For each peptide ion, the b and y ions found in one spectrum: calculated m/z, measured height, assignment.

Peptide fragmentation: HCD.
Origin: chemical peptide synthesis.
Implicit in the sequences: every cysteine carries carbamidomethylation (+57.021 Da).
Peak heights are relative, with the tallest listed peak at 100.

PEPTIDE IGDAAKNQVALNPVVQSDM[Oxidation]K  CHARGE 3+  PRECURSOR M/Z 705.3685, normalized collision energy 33
147.113 = 7% <y1>, 171.113 = 14% <b2>, 286.140 = 17% <b3>, 294.148 = 30% <y2>, 357.177 = 8% <b4>, 399.709 = 22% <b8²⁺>, 409.175 = 7% <y3>, 428.214 = 21% <b5>,
449.243 = 17% <b9²⁺>, 460.231 = 42% <y8²⁺>, 484.762 = 19% <b10²⁺>, 496.207 = 28% <y4>, 517.253 = 6% <y9²⁺>, 541.304 = 14% <b11²⁺>, 556.309 = 6% <b6>, 598.325 = 7% <b12²⁺>,
624.266 = 26% <y5>, 646.852 = 3% <b13²⁺>, 670.352 = 10% <b7>, 723.334 = 56% <y6>, 798.410 = 40% <b8>, 822.403 = 17% <y7>, 897.479 = 20% <b9>, 919.455 = 100% <y8>,
968.516 = 50% <b10>, 1001.007 = 4% <y19²⁺>, 1033.498 = 20% <y9>, 1081.600 = 14% <b11>, 1146.582 = 7% <y10>, 1195.643 = 12% <b12>, 1217.620 = 6% <y11>

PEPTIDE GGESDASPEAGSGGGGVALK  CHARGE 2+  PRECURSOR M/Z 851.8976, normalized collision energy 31
147.113 = 10% <y1>, 244.093 = 11% <b3>, 260.197 = 5% <y2>, 331.125 = 8% <b4>, 331.234 = 8% <y3>, 446.152 = 4% <b5>, 517.189 = 5% <b6>, 544.345 = 4% <y6>,
550.291 = 16% <y13²⁺>, 593.807 = 4% <y14²⁺>, 601.367 = 5% <y7>, 604.221 = 14% <b7>, 658.388 = 9% <y8>, 745.420 = 7% <y9>, 802.442 = 20% <y10>, 873.479 = 17% <y11>,
1002.521 = 8% <y12>, 1099.574 = 100% <y13>, 1186.606 = 29% <y14>, 1257.643 = 8% <y15>, 1459.702 = 4% <y17>

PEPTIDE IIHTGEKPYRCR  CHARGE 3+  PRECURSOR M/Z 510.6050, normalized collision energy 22
227.175 = 16% <b2>, 364.234 = 18% <b3>, 440.235 = 20% <y6²⁺>, 533.267 = 22% <y8²⁺>, 583.790 = 41% <y9²⁺>, 651.346 = 7% <b6>, 652.320 = 100% <y10²⁺>

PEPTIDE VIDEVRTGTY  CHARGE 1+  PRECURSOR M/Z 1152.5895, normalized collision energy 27
213.160 = 1% <b2>, 328.187 = 3% <b3>, 457.229 = 14% <b4>, 556.298 = 7% <b5>, 597.299 = 6% <y5>, 696.367 = 82% <y6>, 712.399 = 22% <b6>, 813.446 = 6% <b7>,
825.410 = 100% <y7>, 870.468 = 2% <b8>, 940.437 = 6% <y8>, 971.516 = 25% <b9>

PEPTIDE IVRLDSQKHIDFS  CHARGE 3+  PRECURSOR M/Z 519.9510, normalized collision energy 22
106.050 = 25% <y1>, 213.160 = 2% <b2>, 253.118 = 37% <y2>, 299.190 = 1% <b5²⁺>, 342.706 = 1% <b6²⁺>, 368.145 = 4% <y3>, 373.695 = 1% <y6²⁺>, 406.735 = 2% <b7²⁺>,
437.725 = 1% <y7²⁺>, 470.782 = 1% <b8²⁺>, 481.241 = 39% <y8²⁺>, 538.754 = 1% <y9²⁺>, 539.312 = 11% <b9²⁺>, 595.854 = 29% <b10²⁺>, 597.372 = 20% <b5>, 618.288 = 2% <y5>,
653.367 = 100% <b11²⁺>, 673.347 = 5% <y11²⁺>, 722.881 = 5% <y12²⁺>, 726.902 = 54% <b12²⁺>, 746.383 = 3% <y6>, 812.462 = 2% <b7>, 940.557 = 2% <b8>

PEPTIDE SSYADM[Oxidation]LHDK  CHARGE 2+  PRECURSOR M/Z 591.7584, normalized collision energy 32
147.113 = 10% <y1>, 175.071 = 31% <b2>, 262.140 = 30% <y2>, 330.163 = 1% <y5²⁺>, 338.135 = 19% <b3>, 387.676 = 5% <y6²⁺>, 399.199 = 36% <y3>, 409.172 = 5% <b4>,
423.195 = 16% <y7²⁺>, 504.726 = 68% <y8²⁺>, 512.283 = 14% <y4>, 524.199 = 3% <b5>, 548.242 = 20% <y9²⁺>, 659.318 = 22% <y5>, 671.234 = 2% <b6>, 774.345 = 61% <y6>,
784.318 = 2% <b7>, 845.382 = 100% <y7>, 921.377 = 3% <b8>, 1008.445 = 37% <y8>, 1036.404 = 3% <b9>, 1095.478 = 2% <y9>

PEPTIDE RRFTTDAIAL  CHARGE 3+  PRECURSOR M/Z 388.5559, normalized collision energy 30
132.102 = 19% <y1>, 157.108 = 1% <b2²⁺>, 203.139 = 8% <y2>, 281.166 = 1% <b4²⁺>, 331.690 = 2% <b5²⁺>, 389.204 = 100% <b6²⁺>, 424.722 = 42% <b7²⁺>, 481.264 = 19% <b8²⁺>,
516.783 = 7% <b9²⁺>, 777.400 = 2% <b6>, 848.437 = 5% <b7>, 961.521 = 1% <b8>

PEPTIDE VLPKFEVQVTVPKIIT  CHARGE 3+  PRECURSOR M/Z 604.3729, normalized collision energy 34
120.066 = 13% <y1>, 213.160 = 40% <b2>, 286.194 = 5% <y5²⁺>, 335.729 = 2% <y6²⁺>, 438.307 = 8% <b4>, 471.276 = 3% <b8²⁺>, 474.329 = 4% <y4>, 571.381 = 100% <y5>,
585.376 = 2% <b5>, 670.450 = 13% <y6>, 714.419 = 11% <b6>, 771.497 = 16% <y7>, 789.984 = 2% <b14²⁺>, 799.979 = 8% <y14²⁺>, 813.487 = 17% <b7>, 870.566 = 9% <y8>,
941.545 = 13% <b8>, 998.624 = 2% <y9>, 1040.614 = 2% <b9>, 1141.662 = 4% <b10>, 1240.730 = 2% <b11>, 1373.804 = 3% <y12>

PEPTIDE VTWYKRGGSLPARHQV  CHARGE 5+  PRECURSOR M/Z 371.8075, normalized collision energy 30
118.086 = 28% <y1>, 201.123 = 10% <b2>, 246.145 = 7% <y2>, 354.201 = 80% <y6²⁺>, 383.204 = 14% <y3>, 435.921 = 11% <y12³⁺>, 474.756 = 7% <b8²⁺>, 490.276 = 77% <y13³⁺>,
491.609 = 5% <b13³⁺>, 511.281 = 24% <y10²⁺>, 537.295 = 11% <b14³⁺>, 539.305 = 12% <y4>, 552.302 = 21% <y14³⁺>, 589.331 = 6% <y11²⁺>, 610.342 = 35% <y5>, 653.379 = 21% <y12²⁺>,
707.395 = 100% <y6>, 734.910 = 19% <y13²⁺>, 948.505 = 6% <b8>

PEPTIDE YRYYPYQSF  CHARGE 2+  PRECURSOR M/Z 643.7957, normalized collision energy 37
166.086 = 68% <y1>, 253.118 = 38% <y2>, 320.172 = 22% <b2>, 323.653 = 3% <b4²⁺>, 372.179 = 14% <b5²⁺>, 381.177 = 2% <y3>, 483.235 = 22% <b3>, 641.293 = 2% <y5>,
646.298 = 100% <b4>, 743.351 = 7% <b5>, 906.414 = 37% <b6>, 1034.473 = 15% <b7>, 1121.505 = 2% <b8>